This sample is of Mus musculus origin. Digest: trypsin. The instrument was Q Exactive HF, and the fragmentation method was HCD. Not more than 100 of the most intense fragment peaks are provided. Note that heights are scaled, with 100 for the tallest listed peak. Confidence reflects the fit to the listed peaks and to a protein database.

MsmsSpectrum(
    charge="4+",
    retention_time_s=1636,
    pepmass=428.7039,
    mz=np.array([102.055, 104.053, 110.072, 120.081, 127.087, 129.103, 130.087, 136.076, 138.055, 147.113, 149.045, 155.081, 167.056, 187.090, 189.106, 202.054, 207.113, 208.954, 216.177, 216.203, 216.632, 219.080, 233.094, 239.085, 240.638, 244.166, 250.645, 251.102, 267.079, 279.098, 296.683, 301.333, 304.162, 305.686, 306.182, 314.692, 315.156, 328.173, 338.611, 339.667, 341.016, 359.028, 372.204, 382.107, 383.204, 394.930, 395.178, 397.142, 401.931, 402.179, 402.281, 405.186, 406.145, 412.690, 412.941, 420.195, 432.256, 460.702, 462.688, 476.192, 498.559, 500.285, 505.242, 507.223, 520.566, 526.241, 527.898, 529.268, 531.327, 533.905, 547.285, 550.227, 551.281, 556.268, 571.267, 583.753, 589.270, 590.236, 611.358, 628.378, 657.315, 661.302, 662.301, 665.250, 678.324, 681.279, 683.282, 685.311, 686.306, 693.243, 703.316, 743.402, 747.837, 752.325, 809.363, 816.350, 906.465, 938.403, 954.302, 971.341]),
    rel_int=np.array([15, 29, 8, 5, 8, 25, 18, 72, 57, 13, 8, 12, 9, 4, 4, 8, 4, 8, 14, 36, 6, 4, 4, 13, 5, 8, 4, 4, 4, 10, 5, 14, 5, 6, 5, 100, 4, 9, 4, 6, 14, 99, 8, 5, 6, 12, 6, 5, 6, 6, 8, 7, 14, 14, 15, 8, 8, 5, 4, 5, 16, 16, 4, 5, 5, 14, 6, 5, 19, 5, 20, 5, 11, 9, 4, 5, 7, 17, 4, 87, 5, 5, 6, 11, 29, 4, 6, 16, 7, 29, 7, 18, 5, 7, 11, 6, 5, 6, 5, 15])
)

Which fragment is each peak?
| m/z | ion |
|---|---|
| 314.692 | y5++ |
| 628.378 | y5 |
| 136.076 | imm. Y |
| 129.103 | y1-H2O |
| 531.327 | y4 |
| 130.087 | y1-NH3 |
| 743.402 | y6 |
| 685.311 | b6-H2O |
| 102.055 | imm. E |
| 147.113 | y1 |
| 402.281 | y3 |
| 372.204 | y6++ |
| 703.316 | b6 |
| 589.270 | b5 |
| 383.204 | int. PER |
| 305.686 | y5-H2O++ |
| 476.192 | b8-H2O++ |
| 661.302 | y11-H2O++ |
| 906.465 | y7 |
| 382.107 | int. CYD |
| 306.182 | y5-NH3++ |
| 611.358 | y5-NH3 |
| 505.242 | y8++ |
| 189.106 | a2 |
| 571.267 | b5-H2O |

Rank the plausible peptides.
ICRESNCYDPERVK
Posterior probability: 0.99
Likely co-fragmented peptide: AM(ox)GNRPMEMMDREK [z=4] - b2 219.080, y3 432.256, y4 547.285, y5 678.324, y6 809.363, y7 938.403